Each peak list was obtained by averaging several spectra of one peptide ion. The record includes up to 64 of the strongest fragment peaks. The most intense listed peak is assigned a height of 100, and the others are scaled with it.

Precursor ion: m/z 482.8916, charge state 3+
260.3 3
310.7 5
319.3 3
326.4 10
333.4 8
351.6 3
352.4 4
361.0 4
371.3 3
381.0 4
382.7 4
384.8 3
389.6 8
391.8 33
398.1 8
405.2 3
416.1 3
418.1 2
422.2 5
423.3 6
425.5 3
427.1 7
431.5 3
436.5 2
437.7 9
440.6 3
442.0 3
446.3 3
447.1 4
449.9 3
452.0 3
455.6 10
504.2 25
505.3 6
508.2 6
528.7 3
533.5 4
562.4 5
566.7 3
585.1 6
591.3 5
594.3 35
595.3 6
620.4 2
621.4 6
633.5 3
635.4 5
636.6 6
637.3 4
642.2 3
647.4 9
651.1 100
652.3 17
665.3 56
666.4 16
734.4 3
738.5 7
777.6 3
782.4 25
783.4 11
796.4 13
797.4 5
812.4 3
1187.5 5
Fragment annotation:
* 260.3 = y2
* 504.2 = y4
* 326.4 = y5++
* 782.4 = y6
* 391.8 = y6++
* 665.3 = b6
* 796.4 = b7
* 1187.5 = b10
* 651.1 = b11++
* 371.3 = y3-H2O
* 647.4 = b6-H2O
* 594.3 = b5 or b10++
* 505.3 = y4 isotope
* 666.4 = b6 isotope
* 783.4 = y6 isotope
* 797.4 = b7 isotope
Best hit: LHVDEAMM(+15.99)DEIK
Match probability: 0.80
Close rivals: LHVDEAM(+15.99)MDEIK (confidence 0.20)
Protein's organism: Escherichia coli

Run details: Sample source (organism): Escherichia coli. Fragmentation mode: CID. Fragments were measured at unit resolution, so match them within 0.5 m/z.